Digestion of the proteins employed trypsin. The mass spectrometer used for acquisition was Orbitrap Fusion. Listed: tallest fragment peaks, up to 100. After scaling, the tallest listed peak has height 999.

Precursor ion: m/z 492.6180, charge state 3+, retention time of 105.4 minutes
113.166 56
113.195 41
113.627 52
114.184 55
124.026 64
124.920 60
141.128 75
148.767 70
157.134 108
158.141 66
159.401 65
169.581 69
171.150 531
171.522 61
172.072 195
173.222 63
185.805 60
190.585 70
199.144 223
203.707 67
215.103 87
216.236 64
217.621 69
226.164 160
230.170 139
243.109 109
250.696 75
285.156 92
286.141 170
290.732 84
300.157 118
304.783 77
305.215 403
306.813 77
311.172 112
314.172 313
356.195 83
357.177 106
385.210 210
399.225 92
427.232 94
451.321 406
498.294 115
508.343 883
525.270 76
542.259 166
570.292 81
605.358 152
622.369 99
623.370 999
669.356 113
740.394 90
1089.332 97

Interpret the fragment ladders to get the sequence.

The neutral mass is 1474.832 Da for the 3+ precursor at m/z 492.6180.

From the C-terminus, the y series, with water plus one proton (19.018) as its origin:
y1 451.321: +432.303 = K(+304.21)
y2 508.343: +57.022 = G
y3 623.370: +115.027 = D
End of the y ladder to MH+: 852.47 = a gap, not read here

b ions: N-terminus first, starting mass one proton (1.007):
b2 199.144: +198.137 = perhaps V + V
b3 314.172: +115.028 = D
b4 385.210: +71.038 = A
b5 498.294: +113.084 = L/I
b7 669.356: +171.062 = a gap (could be G + N, in either order)
b8 740.394: +71.038 = A

Joining the ladders at b 740.394 and y 623.370: 113.08 = L/I

These steps get as far as [198.137 Da]DAL[171.062 Da]ALDGK[TMTpro], leaving the gaps open. L stands for leucine or isoleucine, which have the same mass.

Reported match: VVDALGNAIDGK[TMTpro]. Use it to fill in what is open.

- VV: calculated 198.137, observed 198.137
- GN: calculated 171.064, observed 171.062
Its calculated mass is 1474.832 Da, and the precursor gives 1474.832.

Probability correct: 0.99
Peaks accounted for:
mz,ion
451.321,y1
226.164,y1++
508.343,y2
623.370,y3
199.144,b2
314.172,b3
385.210,b4
498.294,b5
669.356,b7
740.394,b8
605.358,y3-H2O
171.150,a2
172.072,int. GN
215.103,int. VD
243.109,int. GNA
285.156,int. LGN
286.141,int. VDA
300.157,int. DAL
356.195,int. ALGN
357.177,int. DALG
399.225,int. VDAL
305.215,whole tag